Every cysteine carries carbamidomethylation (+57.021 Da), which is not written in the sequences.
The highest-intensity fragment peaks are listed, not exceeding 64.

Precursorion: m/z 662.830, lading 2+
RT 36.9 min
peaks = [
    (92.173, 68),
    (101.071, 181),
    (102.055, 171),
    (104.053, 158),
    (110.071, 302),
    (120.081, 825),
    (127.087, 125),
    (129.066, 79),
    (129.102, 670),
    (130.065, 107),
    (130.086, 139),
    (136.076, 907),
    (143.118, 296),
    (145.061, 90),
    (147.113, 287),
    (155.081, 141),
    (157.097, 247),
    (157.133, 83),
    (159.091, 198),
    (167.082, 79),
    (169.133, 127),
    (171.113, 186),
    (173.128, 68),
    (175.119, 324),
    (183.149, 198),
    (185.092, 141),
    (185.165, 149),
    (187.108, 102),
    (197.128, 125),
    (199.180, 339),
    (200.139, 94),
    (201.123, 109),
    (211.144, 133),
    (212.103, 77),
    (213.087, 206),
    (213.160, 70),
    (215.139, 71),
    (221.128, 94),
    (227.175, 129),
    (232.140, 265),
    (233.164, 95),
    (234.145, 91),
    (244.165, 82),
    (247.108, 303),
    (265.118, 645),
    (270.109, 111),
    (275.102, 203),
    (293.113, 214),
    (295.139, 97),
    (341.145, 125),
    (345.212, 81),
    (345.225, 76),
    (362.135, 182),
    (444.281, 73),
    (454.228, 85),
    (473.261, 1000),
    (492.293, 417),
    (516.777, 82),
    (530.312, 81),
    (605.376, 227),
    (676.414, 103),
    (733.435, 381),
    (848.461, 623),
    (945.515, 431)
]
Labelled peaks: int(GA-CO) 101.07; a(1) 102.06; imm F 120.08; int(GA) 129.07; imm Y 136.08; int(IG-CO) 143.12; int(SP-CO) 157.10; int(SP-H2O) 167.08; int(IG) 171.11; y(1) 175.12; int(SP) 185.09; int(PN[Deamidated]) 213.09; y(2) 232.14; a(2) 265.12; int(PN[Deamidated]G) 270.11; b(2)-H2O 275.10; b(2) 293.11; int(PN[Deamidated]GA) 341.15; y(3) 345.23; b(3)-H2O 362.14; int(PN[Deamidated]GAI) 454.23; y(9)++ 473.26; y(4) 492.29; y(10)++ 516.78; y(5) 605.38; y(6) 676.41; y(7) 733.44; y(8) 848.46; y(9) 945.52
Possible peptides:
1) EYSPN[Deamidated]GAIFIGR (99%)
Monoisotopic mass: 1323.6459 Da
Bonds covered: 10 of 11
Protein: N-acylneuraminate cytidylyltransferase (neuA, B6EHC0)
Position in protein: 169-180
Taxon: Aliivibrio salmonicida
Order not fixed by the main ion series: E1-Y2

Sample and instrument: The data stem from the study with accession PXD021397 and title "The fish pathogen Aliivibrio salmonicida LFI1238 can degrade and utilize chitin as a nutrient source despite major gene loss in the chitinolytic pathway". Sample organism: Aliivibrio salmonicida LFI1238. Conditions of this sample: strain: LFI1238; medium: minimal medium with 1% beta-chitin as sole carbon source; time: mid-exponential phase. For digestion, trypsin was used. The spectra come from Q Exactive, and fragmentation was by HCD.